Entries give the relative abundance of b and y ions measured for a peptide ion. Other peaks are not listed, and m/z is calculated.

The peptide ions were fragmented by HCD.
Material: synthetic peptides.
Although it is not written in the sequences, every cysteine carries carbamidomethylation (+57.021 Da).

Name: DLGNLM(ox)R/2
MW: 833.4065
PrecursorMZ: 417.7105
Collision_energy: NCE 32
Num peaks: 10
175.119 31 y1
229.118 27 b2
275.144 1 y4^2
286.140 4 b3
322.154 9 y2
360.197 1 y6^2
435.238 11 y3
549.281 14 y4
606.303 100 y5
660.302 1 b6

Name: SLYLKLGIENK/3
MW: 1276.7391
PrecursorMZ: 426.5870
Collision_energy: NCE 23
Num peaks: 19
147.113 1 y1
201.123 13 b2
261.156 3 y2
303.186 1 b5^2
337.198 1 y6^2
364.187 1 b3
390.198 1 y3
401.245 6 y7^2
457.787 11 y8^2
477.271 1 b4
503.282 1 y4
539.319 100 y9^2
560.304 4 y5
595.861 3 y10^2
605.366 1 b5
673.388 6 y6
775.471 1 b7
801.483 5 y7
914.567 1 y8

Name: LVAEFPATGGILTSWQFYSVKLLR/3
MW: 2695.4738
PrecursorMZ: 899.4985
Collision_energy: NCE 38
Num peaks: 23
175.119 23 y1
213.160 100 b2
284.197 44 b3
288.203 10 y2
401.287 14 y3
413.239 18 b4
439.777 2 y7^2
529.382 23 y4
628.450 10 y5
715.482 30 y6
764.420 5 y12^2
878.546 32 y7
985.049 3 y17^2
1025.614 43 y8
1069.094 8 y19^2
1153.673 43 y9
1339.752 33 y10
1426.784 49 y11
1527.832 57 y12
1640.916 39 y13
1754.000 4 y14
1811.021 4 y15
1868.043 7 y16

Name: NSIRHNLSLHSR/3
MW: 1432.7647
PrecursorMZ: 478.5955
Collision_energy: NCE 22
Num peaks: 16
175.119 16 y1
200.109 5 y3^2
202.082 9 b2
262.151 6 y2
361.688 53 b6^2
399.210 38 y3
413.730 19 y7^2
418.230 94 b7^2
461.746 42 b8^2
512.294 35 y4
560.310 31 y9^2
599.326 100 y5
616.852 56 y10^2
660.368 29 y11^2
712.410 14 y6
722.369 7 b6

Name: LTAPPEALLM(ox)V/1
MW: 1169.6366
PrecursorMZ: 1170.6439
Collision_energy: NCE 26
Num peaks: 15
265.122 2 y2
378.206 1 y3
383.229 2 b4
480.282 1 b5
491.290 1 y4
562.327 2 y5
609.324 4 b6
680.361 14 b7
788.422 7 y7
793.445 24 b8
885.475 100 y8
906.529 19 b9
956.512 17 y9
1053.565 15 b10
1057.560 1 y10

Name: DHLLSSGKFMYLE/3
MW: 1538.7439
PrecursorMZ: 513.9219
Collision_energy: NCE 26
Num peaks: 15
148.060 100 y1
240.134 3 b4^2
253.093 26 b2
261.145 21 y2
366.177 31 b3
479.261 24 b4
493.259 8 b9^2
558.779 26 b10^2
566.293 12 b5
640.311 33 b11^2
696.853 10 b12^2
838.442 7 b8
985.510 4 b9
1116.551 7 b10
1279.614 4 b11

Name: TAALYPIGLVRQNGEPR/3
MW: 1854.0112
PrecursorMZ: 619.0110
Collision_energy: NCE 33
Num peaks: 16
173.092 27 b2
175.119 9 y1
244.129 30 b3
272.172 26 y2
357.213 6 b4
520.277 1 b5
534.799 1 y9^2
563.310 8 y10^2
617.329 2 b6
619.852 7 y11^2
668.378 100 y12^2
700.337 4 y6
749.910 54 y13^2
806.452 25 y14^2
841.970 39 y15^2
877.489 2 y16^2

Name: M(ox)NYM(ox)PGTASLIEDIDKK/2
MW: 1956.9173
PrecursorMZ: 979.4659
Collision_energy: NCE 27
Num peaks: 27
147.113 1 y1
262.086 19 b2
275.208 14 y2
390.235 6 y3
425.149 47 b3
503.319 5 y4
572.184 40 b4
618.346 7 y5
693.877 9 y13^2
726.259 1 b6
747.388 11 y6
767.395 8 y14^2
827.306 2 b7
848.927 8 y15^2
860.472 7 y7
898.343 3 b8
905.948 1 y16^2
973.556 4 y8
1060.589 9 y9
1131.626 10 y10
1211.543 2 b11
1232.673 5 y11
1289.695 7 y12
1386.747 100 y13
1533.783 10 y14
1683.724 3 b15
1696.846 3 y15

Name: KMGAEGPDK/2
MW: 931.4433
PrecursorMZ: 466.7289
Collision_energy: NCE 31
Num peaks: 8
147.113 17 y1
359.193 20 y3
416.214 44 y4
545.257 9 y5
574.265 10 b6
673.315 84 y7
786.345 10 b8
804.356 100 y8

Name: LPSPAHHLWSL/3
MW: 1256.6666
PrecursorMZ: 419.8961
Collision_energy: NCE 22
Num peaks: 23
110.071 1 imm H
132.102 32 y1
211.144 5 b2
219.134 32 y2
298.176 3 b3
370.696 8 b7^2
395.229 1 b4
405.213 4 y3
427.238 18 b8^2
466.266 1 b5
480.756 10 y8^2
518.297 1 y4
520.277 30 b9^2
524.272 14 y9^2
563.793 81 b10^2
572.799 100 y10^2
603.325 2 b6
655.356 2 y5
740.384 9 b7
792.415 1 y6
853.468 7 b8
960.505 5 y8
1047.537 1 y9